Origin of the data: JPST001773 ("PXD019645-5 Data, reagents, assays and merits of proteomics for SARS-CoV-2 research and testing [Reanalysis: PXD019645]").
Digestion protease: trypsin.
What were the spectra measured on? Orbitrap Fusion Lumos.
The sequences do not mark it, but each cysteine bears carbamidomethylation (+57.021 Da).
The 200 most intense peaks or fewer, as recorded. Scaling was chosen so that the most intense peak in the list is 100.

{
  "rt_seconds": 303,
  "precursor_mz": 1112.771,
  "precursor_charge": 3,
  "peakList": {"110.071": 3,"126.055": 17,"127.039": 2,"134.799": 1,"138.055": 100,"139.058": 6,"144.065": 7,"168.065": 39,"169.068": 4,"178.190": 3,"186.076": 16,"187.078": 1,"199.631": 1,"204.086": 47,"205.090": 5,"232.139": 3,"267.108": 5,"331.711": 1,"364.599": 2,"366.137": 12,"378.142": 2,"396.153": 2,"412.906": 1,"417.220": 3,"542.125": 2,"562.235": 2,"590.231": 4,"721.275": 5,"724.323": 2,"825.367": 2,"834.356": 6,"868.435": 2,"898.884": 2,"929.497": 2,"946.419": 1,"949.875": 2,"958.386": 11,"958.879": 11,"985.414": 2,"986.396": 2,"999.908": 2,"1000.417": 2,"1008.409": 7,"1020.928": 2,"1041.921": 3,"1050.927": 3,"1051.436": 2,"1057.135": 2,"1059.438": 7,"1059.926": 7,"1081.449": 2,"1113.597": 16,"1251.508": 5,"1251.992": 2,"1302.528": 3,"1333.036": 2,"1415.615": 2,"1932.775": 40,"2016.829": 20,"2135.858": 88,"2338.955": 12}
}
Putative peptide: HEEGHMLNCTCFGQGR, glycosylated (about 1404 Da of glycan, composition uncertain) - 90%
Measured neutral mass: 3335.291 Da
Fragment ions: y2 232.139, y4 417.220, y6 724.323, y7 825.367, b2 267.108, b3 396.153, b5 590.231, b6 721.275, b7 834.356, b3-H2O 378.142, a5 562.235, HexNAc fragment oxonium 138.055, HexNAc fragment oxonium 144.065, HexNAc-2H2O oxonium 168.065, HexNAc-H2O oxonium 186.076, HexNAc oxonium 204.086, HexHexNAc oxonium 366.137, Y0 1932.775, Y1 2135.858, Y2 2338.955, imm H 110.071, HexNAc fragment oxonium isotope 139.058, HexNAc-2H2O oxonium isotope 169.068, HexNAc-H2O oxonium isotope 187.078, HexNAc oxonium isotope 205.090